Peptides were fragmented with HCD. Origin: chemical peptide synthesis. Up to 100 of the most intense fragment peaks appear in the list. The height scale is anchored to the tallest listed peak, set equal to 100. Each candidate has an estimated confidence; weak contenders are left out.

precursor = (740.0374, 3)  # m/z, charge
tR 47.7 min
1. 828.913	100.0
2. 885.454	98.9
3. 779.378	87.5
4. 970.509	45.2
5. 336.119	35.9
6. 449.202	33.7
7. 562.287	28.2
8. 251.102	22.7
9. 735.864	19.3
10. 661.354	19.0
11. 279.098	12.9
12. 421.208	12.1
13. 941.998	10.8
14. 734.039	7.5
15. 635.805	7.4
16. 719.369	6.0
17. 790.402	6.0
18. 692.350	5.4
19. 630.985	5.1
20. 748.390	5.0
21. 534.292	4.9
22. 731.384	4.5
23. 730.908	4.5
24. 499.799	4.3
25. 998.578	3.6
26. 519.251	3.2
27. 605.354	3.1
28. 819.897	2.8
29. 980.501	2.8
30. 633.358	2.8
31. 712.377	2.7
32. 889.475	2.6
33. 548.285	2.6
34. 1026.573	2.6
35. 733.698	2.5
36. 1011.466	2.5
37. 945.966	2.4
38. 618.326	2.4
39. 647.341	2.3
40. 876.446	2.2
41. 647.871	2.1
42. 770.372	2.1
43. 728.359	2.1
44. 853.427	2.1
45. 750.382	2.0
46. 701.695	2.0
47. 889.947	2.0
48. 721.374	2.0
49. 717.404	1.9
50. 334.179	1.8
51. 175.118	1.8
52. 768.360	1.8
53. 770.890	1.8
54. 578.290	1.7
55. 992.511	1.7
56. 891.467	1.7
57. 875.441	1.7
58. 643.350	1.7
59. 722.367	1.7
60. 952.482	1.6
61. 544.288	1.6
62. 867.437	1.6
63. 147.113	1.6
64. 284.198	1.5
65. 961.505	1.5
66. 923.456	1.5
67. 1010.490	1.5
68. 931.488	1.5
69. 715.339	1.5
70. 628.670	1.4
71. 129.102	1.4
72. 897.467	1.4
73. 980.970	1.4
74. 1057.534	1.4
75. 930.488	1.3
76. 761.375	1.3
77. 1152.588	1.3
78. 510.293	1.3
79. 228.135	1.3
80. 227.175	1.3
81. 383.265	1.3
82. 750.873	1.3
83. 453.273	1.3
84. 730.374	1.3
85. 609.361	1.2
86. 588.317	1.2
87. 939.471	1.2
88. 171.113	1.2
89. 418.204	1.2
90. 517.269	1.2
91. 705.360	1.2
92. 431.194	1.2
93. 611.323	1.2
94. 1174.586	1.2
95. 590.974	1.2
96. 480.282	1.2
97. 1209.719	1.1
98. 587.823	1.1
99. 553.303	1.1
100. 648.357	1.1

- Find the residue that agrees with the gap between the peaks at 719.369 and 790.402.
  Gap: 71.033 | Match: alanine (A) | Residue mass: 71.037

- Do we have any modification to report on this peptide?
  None.

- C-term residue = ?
  R, that is, arginine.

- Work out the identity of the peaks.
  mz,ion
175.118,y1 +R
418.204,y3 +QD
519.251,y4 +T
618.326,y5 +V
719.369,y6 +T
790.402,y7 +A
889.475,y8 +V
578.290,y10(2+) +EH
635.805,y11(2+) +D
692.350,y12(2+) +L
735.864,y13(2+) +S
779.378,y14(2+) +S
828.913,y15(2+) +V
885.454,y16(2+) +L
941.998,y17(2+) +L
970.509,y18(2+) +G
647.341,y18(3+)
701.695,y19(3+) +Y
279.098,b2 +DY
336.119,b3 +G
449.202,b4 +L
562.287,b5 +L
661.354,b6 +V
748.390,b7 +S
770.372,y14-H2O(2+)
876.446,y16-H2O(2+)
961.505,y18-H2O(2+)
431.194,b4-H2O
643.350,b6-H2O
730.374,b7-H2O
930.488,b9-H2O
251.102,a2
421.208,a4
534.292,a5
633.358,a6
734.039,p-H2O(3+)
171.113,internal-GL
227.175,internal-LL
284.198,internal-GLL
334.179,internal-YGL
383.265,internal-GLLV
931.488,b9-H2O 13C

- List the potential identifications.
  DYGLLVSSLDEHVATVTQDR (prob. 0.99)